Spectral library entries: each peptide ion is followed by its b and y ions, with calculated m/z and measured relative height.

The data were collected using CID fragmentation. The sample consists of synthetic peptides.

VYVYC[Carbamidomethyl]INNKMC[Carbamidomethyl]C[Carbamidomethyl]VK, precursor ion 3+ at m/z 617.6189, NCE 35
246.1812 1 y2
263.1390 10 b2
283.6249 1 y4^2
349.1451 1 y5^2
362.2074 3 b3
406.2119 1 y3
413.1926 1 y6^2
470.2141 1 y7^2
525.2708 1 b4
527.2355 2 y8^2
566.2425 1 y4
577.7868 1 b9^2
583.7776 1 y9^2
643.3070 1 b10^2
663.7929 7 y10^2
685.3014 1 b5
697.2830 1 y5
723.3223 1 b11^2
745.3246 37 y11^2
794.8588 100 y12^2
798.3855 1 b6
803.3376 1 b12^2
852.8719 1 b13^2
876.3904 12 y13^2
912.4284 1 b7
939.4209 1 y7
1026.4713 1 b8
1053.4639 1 y8
1154.5663 1 b9
1166.5479 1 y9
1285.6068 1 b10
1326.5785 1 y10
1605.6681 1 b12

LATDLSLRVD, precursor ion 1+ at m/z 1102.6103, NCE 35
389.2143 1 y3
401.2031 2 b4
502.2984 3 y4
514.2871 2 b5
589.3304 3 y5
601.3192 1 b6
702.4145 100 y6
714.4033 3 b7
817.4414 6 y7
870.5043 74 b8
918.4891 3 y8
969.5728 85 b9
989.5262 4 y9

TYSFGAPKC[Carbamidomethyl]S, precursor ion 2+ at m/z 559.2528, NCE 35
265.1183 28 b2
266.0805 8 y2
310.1471 1 y6^2
352.1503 16 b3
383.6812 1 y7^2
394.1755 3 y3
427.1973 7 y8^2
491.2282 68 y4
499.2187 12 b4
506.7315 18 b9^2
508.7289 3 y9^2
562.2654 1 y5
619.2868 100 y6
627.2773 15 b6
724.3301 1 b7
766.3552 28 y7
852.4250 5 b8
853.3873 84 y8
1012.4557 1 b9
1016.4506 1 y9

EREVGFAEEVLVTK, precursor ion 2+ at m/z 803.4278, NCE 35
248.1605 7 y2
286.1510 2 b2
347.2289 6 y3
395.1981 2 b7^2
409.2369 1 y7^2
415.1936 5 b3
459.7194 3 b8^2
460.3130 9 y4
514.2620 6 b4
518.2897 2 y9^2
524.2407 14 b9^2
559.3813 12 y5
571.2834 5 b5
573.7749 16 b10^2
596.3346 1 y11^2
630.3170 7 b11^2
660.8559 2 y12^2
688.4240 6 y6
718.3519 15 b6
730.3750 8 b13^2
738.9065 100 y13^2
789.3890 10 b7
817.4666 1 y7
888.5037 10 y8
918.4316 9 b8
1035.5721 2 y9
1047.4741 17 b9
1092.5935 5 y10
1146.5426 21 b10
1191.6620 5 y11
1259.6266 28 b11
1320.7046 4 y12
1358.6951 46 b12
1459.7427 12 b13
1476.8057 2 y13

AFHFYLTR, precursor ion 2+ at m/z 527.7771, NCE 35
175.1190 1 y1
219.1128 1 b2
252.1237 1 b4^2
276.1666 2 y2
350.1949 1 y5^2
356.1717 14 b3
389.2507 4 y3
390.1974 1 b6^2
418.7243 100 y6^2
492.2585 8 y7^2
503.2401 5 b4
552.3140 19 y4
666.3035 2 b5
699.3824 39 y5
779.3875 2 b6
836.4413 9 y6
880.4352 1 b7
983.5098 1 y7

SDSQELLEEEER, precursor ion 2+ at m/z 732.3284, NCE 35
290.0983 2 b3
304.1616 9 y2
402.6903 1 y6^2
418.1569 4 b4
433.2041 19 y3
459.2324 1 y7^2
523.7537 1 y8^2
547.1995 20 b5
562.2467 56 y4
587.7830 7 y9^2
631.2990 29 y10^2
660.2835 35 b6
688.8124 1 y11^2
691.2893 100 y5
773.3676 43 b7
804.3734 78 y6
902.4102 33 b8
917.4575 52 y7
1031.4528 15 b9
1046.5000 34 y8
1160.4954 11 b10
1174.5586 4 y9
1261.5907 3 y10
1289.5380 8 b11
1376.6176 1 y11

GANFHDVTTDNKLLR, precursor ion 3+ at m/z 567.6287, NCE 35
175.1190 4 y1
201.1472 1 y3^2
243.1088 7 b3
264.1217 1 b5^2
265.1947 3 y4^2
288.2030 9 y2
321.6352 1 b6^2
322.2161 42 y5^2
371.1694 2 b7^2
379.7296 4 y6^2
390.1772 7 b4
401.2871 37 y3
421.6932 5 b8^2
430.2534 7 y7^2
472.2170 1 b9^2
480.7773 12 y8^2
527.2361 12 b5
529.3820 11 y4
529.7305 11 b10^2
530.3115 27 y9^2
587.8250 33 y10^2
642.2631 13 b6
643.4250 14 y5
650.7994 2 b12^2
656.3544 100 y11^2
707.3415 5 b13^2
729.8886 49 y12^2
741.3315 16 b7
758.4519 14 y6
763.8835 4 b14^2
786.9101 44 y13^2
842.3792 11 b8
859.4996 8 y7
943.4268 3 b9
960.5472 6 y8
1058.4537 19 b10
1059.6157 11 y9
1172.4967 3 b11
1174.6426 2 y10
1300.5917 1 b12
1311.7015 1 y11

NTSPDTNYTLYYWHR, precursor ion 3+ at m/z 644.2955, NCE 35
216.0979 6 b2
303.1299 1 b3
312.1779 1 y2
331.1639 1 y4^2
400.1827 1 b4
412.6956 1 y5^2
469.2376 1 y6^2
498.2572 3 y3
515.2096 1 b5
601.2931 2 y8^2
616.2573 7 b6
658.3146 1 y9^2
661.3205 2 y4
708.8384 2 y10^2
730.3002 1 b7
766.3519 2 y11^2
814.8782 100 y12^2
824.3839 3 y5
858.3943 82 y13^2
908.9181 1 y14^2
937.4679 1 y6
994.4113 1 b9
1038.5156 1 y7
1107.4952 1 b10
1201.5789 1 y8
1416.6696 1 y10
1433.6219 1 b12

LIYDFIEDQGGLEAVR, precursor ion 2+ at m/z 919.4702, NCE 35
274.1874 5 y2
345.2245 20 y3
390.2387 3 b3
415.2299 1 y8^2
474.2671 29 y4
505.2657 8 b4
537.2647 1 y10^2
587.3511 13 y5
593.8068 1 y11^2
644.3726 32 y6
652.3341 28 b5
667.3409 3 y12^2
701.3940 71 y7
724.8544 2 y13^2
765.4182 31 b6
806.3861 39 y14^2
829.4526 29 y8
894.4608 24 b7
944.4796 62 y9
1009.4877 18 b8
1073.5222 100 y10
1137.5463 28 b9
1186.6062 45 y11
1194.5677 16 b10
1251.5892 9 b11
1333.6747 16 y12
1364.6732 19 b12
1448.7015 12 y13
1493.7158 21 b13
1564.7529 10 b14
1611.7649 6 y14
1663.8214 17 b15

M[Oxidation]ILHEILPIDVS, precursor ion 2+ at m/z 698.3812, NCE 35
205.1183 1 y2
261.1267 1 b2
320.1452 1 y3
374.2108 1 b3
377.2018 1 b6^2
433.2293 1 y4
433.7439 1 b7^2
482.2702 2 b8^2
511.2697 1 b4
530.2820 45 y5
538.8123 3 b9^2
568.3215 1 y10^2
596.3257 58 b10^2
640.3123 1 b5
643.3661 6 y6
645.8599 100 b11^2
753.3964 9 b6
756.4502 1 y7
866.4804 73 b7
885.4928 1 y8
963.5332 1 b8
1022.5517 1 y9
1076.6173 9 b9
1135.6357 1 y10
1191.6442 8 b10
1248.7198 1 y11
1290.7126 1 b11

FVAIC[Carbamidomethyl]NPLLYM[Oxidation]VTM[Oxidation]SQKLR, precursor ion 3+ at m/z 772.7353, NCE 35
247.1441 3 b2
288.2030 1 y2
316.1979 1 y5^2
318.1812 3 b3
416.2980 1 y3
431.2653 2 b4
440.2395 1 y7^2
544.3566 1 y4
563.2914 1 y9^2
591.2960 1 b5
631.3886 1 y5
701.3651 2 y11^2
705.3389 2 b6
757.9071 6 y12^2
778.4240 1 y6
802.3916 1 b7
806.4335 6 y13^2
863.4550 7 y14^2
879.4717 1 y7
915.4757 1 b8
943.4703 50 y15^2
978.5401 1 y8
1000.0123 22 y16^2
1015.0014 1 b17^2
1028.5597 2 b9
1035.5309 100 y17^2
1085.0651 1 y18^2
1125.5754 1 y9
1191.6230 1 b10
1288.6388 1 y10
1338.6584 1 b11
1437.7269 1 b12
1772.8420 1 b15
1885.9332 1 y15

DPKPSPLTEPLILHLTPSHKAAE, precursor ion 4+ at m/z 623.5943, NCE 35
213.0870 2 b2
219.0975 1 y2
219.6210 1 b4^2
247.1293 1 y7^3
263.1370 1 b5^2
278.1479 1 y5^2
290.1347 1 y3
311.6634 7 b6^2
318.5065 1 y9^3
341.1819 5 b3
364.1928 1 y10^3
368.2054 5 b7^2
370.1903 9 y7^2
401.8875 1 y11^3
418.7292 11 b8^2
420.7141 2 y8^2
438.2347 1 b4
439.5822 1 y12^3
477.2562 3 y9^2
477.2769 3 y13^3
483.2505 9 b9^2
513.6241 2 b14^3
525.2667 5 b5
531.7769 5 b10^2
545.7856 5 y10^2
551.3188 4 b15^3
552.6420 3 y15^3
555.2885 3 y5
585.0013 7 b16^3
586.3246 25 y16^3
588.3190 3 b11^2
602.3276 10 y11^2
617.3522 1 b17^3
624.0193 1 y17^3
642.3206 2 y6
644.8610 3 b12^2
646.3629 2 b18^3
656.3702 5 y18^3
658.8697 6 y12^2
685.3809 2 y19^3
692.0493 2 b19^3
701.4030 2 b13^2
715.4117 8 y13^2
717.7318 14 y20^3
734.7476 1 b20^3
735.4036 17 b7
739.3734 17 y7
758.4266 2 b21^3
760.4301 7 y21^3
763.9381 100 y14^2
769.9325 3 b14^2
782.1057 7 b22^3
826.4745 5 b15^2
828.4594 24 y15^2
836.4512 7 b8
840.4210 3 y8
876.9984 6 b16^2
878.9832 47 y16^2
925.5247 1 b17^2
935.5253 3 y17^2
953.5051 1 y9
965.4938 13 b9
984.0516 2 y18^2
1027.5676 1 y19^2
1037.5702 1 b19^2
1062.5466 2 b10
1090.5640 1 y10
1101.6177 1 b20^2
1172.6548 1 b22^2
1175.6306 1 b11
1203.6481 1 y11
1288.7147 1 b12
1316.7321 1 y12
1401.7988 1 b13

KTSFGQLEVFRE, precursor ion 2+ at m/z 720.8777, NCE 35
230.1499 6 b2
304.1616 12 y2
317.1819 2 b3
446.2322 6 b8^2
451.2299 33 y3
464.2504 5 b4
489.2562 1 y8^2
521.2719 6 b5
550.2984 59 y4
562.7904 3 y9^2
569.3006 1 b10^2
606.3064 2 y10^2
647.3511 65 b11^2
649.3304 11 b6
656.8303 48 y11^2
679.3409 49 y5
762.4145 15 b7
792.4250 55 y6
891.4570 24 b8
920.4836 27 y7
977.5051 92 y8
990.5255 19 b9
1124.5735 41 y9
1137.5939 10 b10
1211.6055 100 y10
1293.6949 1 b11
1312.6532 91 y11

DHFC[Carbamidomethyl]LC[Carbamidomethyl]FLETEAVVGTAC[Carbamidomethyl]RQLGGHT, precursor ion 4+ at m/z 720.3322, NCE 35
242.6293 1 y5^2
253.0931 3 b2
257.1244 1 y2
310.1521 1 y8^3
314.1459 2 y3
337.1418 2 b5^2
367.5137 1 y10^3
371.1674 11 y4
384.7092 3 y7^2
386.5208 1 y11^3
400.1616 4 b3
417.1571 5 b6^2
419.5437 2 y12^3
452.5665 1 y13^3
464.7245 8 y8^2
484.2514 5 y5
490.6913 13 b7^2
500.2431 19 y9^2
547.2333 41 b8^2
550.7669 44 y10^2
560.1922 5 b4
579.2776 100 y11^2
611.7546 20 b9^2
612.3100 26 y6
628.8118 51 y12^2
633.6511 12 y18^3
662.2784 32 b10^2
673.2762 16 b5
678.3461 79 y13^2
713.8646 2 y14^2
726.7997 5 b11^2
736.0175 4 y20^3
756.3396 5 b19^3
762.3183 57 b12^2
768.4111 5 y7
778.3859 45 y15^2
811.8525 74 b13^2
827.0557 4 y22^3
828.9097 85 y16^2
833.3069 17 b6
836.7205 19 b21^3
855.7276 8 b22^3
861.3867 85 b14^2
874.7348 3 b23^3
889.8975 16 b15^2
893.4310 92 y17^2
920.4211 15 b24^3
921.7648 8 y24^3
928.4418 5 y8
940.4213 9 b16^2
949.9731 36 y18^2
975.9399 6 b17^2
980.3753 32 b7
999.4789 3 y9
1023.5073 19 y19^2
1055.9552 2 b18^2
1093.4594 12 b8
1100.5266 1 y10
1103.5226 2 y20^2
1134.0057 1 b19^2
1157.5480 1 y11
1198.0350 4 b20^2
1222.5020 8 b9
1254.5770 1 b21^2
1256.6165 1 y12
1311.5985 1 b23^2
1313.6141 1 y23^2
1323.5497 1 b10
1355.6848 1 y13
1426.7219 1 y14
1452.5923 1 b11
1523.6294 1 b12
1555.7645 1 y15
1622.6978 1 b13
1656.8123 1 y16